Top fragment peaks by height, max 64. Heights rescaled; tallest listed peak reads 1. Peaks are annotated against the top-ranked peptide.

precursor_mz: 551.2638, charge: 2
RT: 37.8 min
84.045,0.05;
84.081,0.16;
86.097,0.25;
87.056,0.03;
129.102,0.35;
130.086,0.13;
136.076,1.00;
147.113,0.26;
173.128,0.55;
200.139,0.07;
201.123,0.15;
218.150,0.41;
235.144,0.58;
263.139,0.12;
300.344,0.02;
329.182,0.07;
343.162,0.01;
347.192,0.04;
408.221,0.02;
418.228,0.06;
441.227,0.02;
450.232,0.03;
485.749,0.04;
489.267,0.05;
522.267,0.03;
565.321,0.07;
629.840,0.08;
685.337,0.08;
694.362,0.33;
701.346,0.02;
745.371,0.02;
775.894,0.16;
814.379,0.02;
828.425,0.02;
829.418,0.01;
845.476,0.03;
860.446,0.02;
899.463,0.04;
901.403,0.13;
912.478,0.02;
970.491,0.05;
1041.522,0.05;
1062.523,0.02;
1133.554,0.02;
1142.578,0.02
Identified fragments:
147.113: y1 +K
408.221: y3 +NF
522.267: y4 +N
685.337: y5 +Y
343.162: y5^2
814.379: y6 +E
901.403: y7 +S
201.123: b2 +SL
129.102: y1-18
130.086: y1-17
173.128: a2
84.045: immonium E-18
84.081: immonium K-17
86.097: immonium L/I
87.056: immonium N
136.076: immonium Y
Plausible peptides:
#1 SLSEYNNFK (near certain, 99%)
Modified residues: none
Elemental formula: C49H72N12O17
Theoretical neutral mass: 1100.5138 Da
Protein: DNA-directed RNA polymerase II subunit RPB1 (Polr2a, P08775)
Protein positions: 759-767
Residues whose order the peaks leave open: S1-L2, N7-F8
Probable co-eluting peptide: VYEELRATGAAAAEAK, 3+, precursor 550.62. Ions: y2 218.150, b2 263.139, y3 347.192, y4 418.228, y5 489.267, y10 860.446

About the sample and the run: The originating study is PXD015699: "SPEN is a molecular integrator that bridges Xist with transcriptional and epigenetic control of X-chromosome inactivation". Organism: Mus musculus. enzyme=trypsin. Acquired on Q Exactive HF-X with HCD.